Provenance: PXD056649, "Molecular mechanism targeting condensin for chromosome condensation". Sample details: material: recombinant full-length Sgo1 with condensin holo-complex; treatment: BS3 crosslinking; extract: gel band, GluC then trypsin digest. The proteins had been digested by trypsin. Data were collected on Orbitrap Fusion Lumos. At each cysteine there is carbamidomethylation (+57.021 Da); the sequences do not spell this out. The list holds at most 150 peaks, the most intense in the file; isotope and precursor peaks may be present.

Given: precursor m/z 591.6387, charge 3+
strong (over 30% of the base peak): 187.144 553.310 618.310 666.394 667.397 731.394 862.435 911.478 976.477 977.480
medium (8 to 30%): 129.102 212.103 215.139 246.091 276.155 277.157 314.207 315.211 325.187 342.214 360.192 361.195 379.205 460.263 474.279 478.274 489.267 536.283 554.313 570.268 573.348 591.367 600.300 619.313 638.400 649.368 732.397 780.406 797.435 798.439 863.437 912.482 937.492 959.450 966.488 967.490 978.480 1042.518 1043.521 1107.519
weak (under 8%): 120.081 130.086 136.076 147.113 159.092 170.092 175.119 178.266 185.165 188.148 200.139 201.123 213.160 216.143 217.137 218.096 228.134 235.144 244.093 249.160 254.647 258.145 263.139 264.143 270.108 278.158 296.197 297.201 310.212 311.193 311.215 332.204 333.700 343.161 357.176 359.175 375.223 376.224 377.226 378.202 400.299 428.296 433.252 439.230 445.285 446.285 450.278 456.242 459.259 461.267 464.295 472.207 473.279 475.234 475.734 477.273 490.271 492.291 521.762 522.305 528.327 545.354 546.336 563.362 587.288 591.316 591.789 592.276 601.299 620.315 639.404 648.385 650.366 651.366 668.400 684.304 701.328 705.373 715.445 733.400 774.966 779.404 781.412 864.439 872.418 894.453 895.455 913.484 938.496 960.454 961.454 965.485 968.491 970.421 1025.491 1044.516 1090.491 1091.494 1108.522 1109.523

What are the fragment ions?
y1-H2O 129.102
y1-NH3 130.086
y1 147.113
internal NI-CO 200.139
internal NP 212.103
internal MN-CO 218.096
internal NI 228.134
internal EN 244.093
internal MN 246.091
y2-H2O 258.145
y2 276.155
b5(2+) 277.157
b3-NH3 325.187
b6(2+) 333.700
b3 342.214
internal ENV 343.161
internal IEN 357.176
internal NIM 359.175
y3 375.223
internal NPNI 439.230
b8(2+) 456.242
internal ENVE 472.207
y4 489.267
y4 isotope 490.271
b9(2+) 521.762
b5-NH3 536.283
b5 553.310
b5 isotope 554.313
internal PNIMN 570.268
y5-H2O 600.300
y5-H2O isotope 601.299
y5 618.310
y5 isotope 619.313
y5 2nd isotope 620.315
a6 638.400
a6 isotope 639.404
b6-H2O 648.385
b6-NH3 649.368
b6-NH3 isotope 650.366
b6 666.394
b6 isotope 667.397
b6 2nd isotope 668.400
y6 731.394
y6 isotope 732.397
y6 2nd isotope 733.400
b7-NH3 780.406
b7-NH3 isotope 781.412
b7 797.435
b7 isotope 798.439
y7 862.435
y7 isotope 863.437
y7 2nd isotope 864.439
b8-NH3 894.453
b8-NH3 isotope 895.455
b8 911.478
b8 isotope 912.482
b8 2nd isotope 913.484
y8-NH3 959.450
y8-NH3 isotope 960.454
y8-NH3 2nd isotope 961.454
y8 976.477
y8 isotope 977.480
y8 2nd isotope 978.480
b9-NH3 1025.491
b9 1042.518
b9 isotope 1043.521
b9 2nd isotope 1044.516
y9-NH3 1090.491
y9-NH3 isotope 1091.494
y9 1107.519
y9 isotope 1108.522
y9 2nd isotope 1109.523

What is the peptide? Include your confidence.
KVNPNIMNMIENVEK (confidence 0.99)

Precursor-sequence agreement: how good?
m/z (calc) = 591.6393; error = -1.0 ppm.

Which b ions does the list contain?
b3, b5, b6, b7, b8 and b9.

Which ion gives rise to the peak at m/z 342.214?
The signal at m/z 342.214 corresponds to b3, namely the first 3 residues (KVN), charge 1+.